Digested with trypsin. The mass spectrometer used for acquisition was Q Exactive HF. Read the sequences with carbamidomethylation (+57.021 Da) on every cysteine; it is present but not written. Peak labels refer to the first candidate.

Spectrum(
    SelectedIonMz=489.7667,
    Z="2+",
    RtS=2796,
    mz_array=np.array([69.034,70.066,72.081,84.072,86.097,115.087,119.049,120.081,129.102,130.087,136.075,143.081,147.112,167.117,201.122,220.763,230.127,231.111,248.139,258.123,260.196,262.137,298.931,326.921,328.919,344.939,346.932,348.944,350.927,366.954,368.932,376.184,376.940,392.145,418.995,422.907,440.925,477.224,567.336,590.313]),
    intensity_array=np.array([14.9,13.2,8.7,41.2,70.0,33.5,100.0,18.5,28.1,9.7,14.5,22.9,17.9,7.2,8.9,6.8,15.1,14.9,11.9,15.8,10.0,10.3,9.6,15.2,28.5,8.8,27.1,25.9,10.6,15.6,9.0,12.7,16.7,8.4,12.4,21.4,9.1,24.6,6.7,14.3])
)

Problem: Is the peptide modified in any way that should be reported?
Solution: Negative.

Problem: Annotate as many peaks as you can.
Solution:
  147.112 y1
  262.137 y2
  376.184 y3
  477.224 y4
  590.313 y5
  129.102 y1-H2O
  130.087 y1-NH3
  258.123 b2-H2O
  248.139 a2
  86.097 immonium L/I
  120.081 immonium F

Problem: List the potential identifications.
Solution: QFILTNDK
Confidence in the match: confident, 99%